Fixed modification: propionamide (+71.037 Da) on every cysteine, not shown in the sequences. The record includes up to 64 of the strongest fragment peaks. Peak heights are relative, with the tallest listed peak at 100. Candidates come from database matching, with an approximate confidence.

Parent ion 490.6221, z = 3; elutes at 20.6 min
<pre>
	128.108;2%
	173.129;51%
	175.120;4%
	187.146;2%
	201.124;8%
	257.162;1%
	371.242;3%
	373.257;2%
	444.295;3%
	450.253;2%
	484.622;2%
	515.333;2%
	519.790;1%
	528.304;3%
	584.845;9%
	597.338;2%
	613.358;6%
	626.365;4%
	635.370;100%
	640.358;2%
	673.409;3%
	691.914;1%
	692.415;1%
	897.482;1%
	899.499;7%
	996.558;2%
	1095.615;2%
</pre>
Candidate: SITLRPEGTAAVVR
Confidence: 99%
Also possible: -
Elemental formula: C63H112N20O20 | Calculated monoisotopic mass: 1468.8362 Da | Precursor mass error: +5.6 ppm | Explained intensity: 92% | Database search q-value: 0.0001
Matched peaks: 175.120 y1; 373.257 y3; 444.295 y4; 515.333 y5; 673.409 y7; 899.499 y9; 450.253 y9(2+); 528.304 y10(2+); 584.845 y11(2+); 635.370 y12(2+); 691.914 y13(2+); 201.124 b2; 257.162 y2-NH3; 519.790 y10-NH3(2+); 626.365 y12-H2O(2+); 173.129 a2; 484.622 p-H2O(3+); 371.242 internal TLR; 692.415 y13(2+)+i

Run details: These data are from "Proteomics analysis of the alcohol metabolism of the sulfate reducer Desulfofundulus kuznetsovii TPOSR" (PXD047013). The sample is from Desulfofundulus sp. TPOSR. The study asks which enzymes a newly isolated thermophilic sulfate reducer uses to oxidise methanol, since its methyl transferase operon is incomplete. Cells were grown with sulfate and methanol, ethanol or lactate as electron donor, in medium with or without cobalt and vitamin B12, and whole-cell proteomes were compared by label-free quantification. The sample: strain: TPOSR (DSM 110707); genome: GCF_011393055.1; material: cells; treatment: lactate (20 mM) as electron donor; time: mid-exponential phase. Enzyme: trypsin. For these measurements the instrument was Orbitrap Exploris 480 and fragmentation was done by HCD.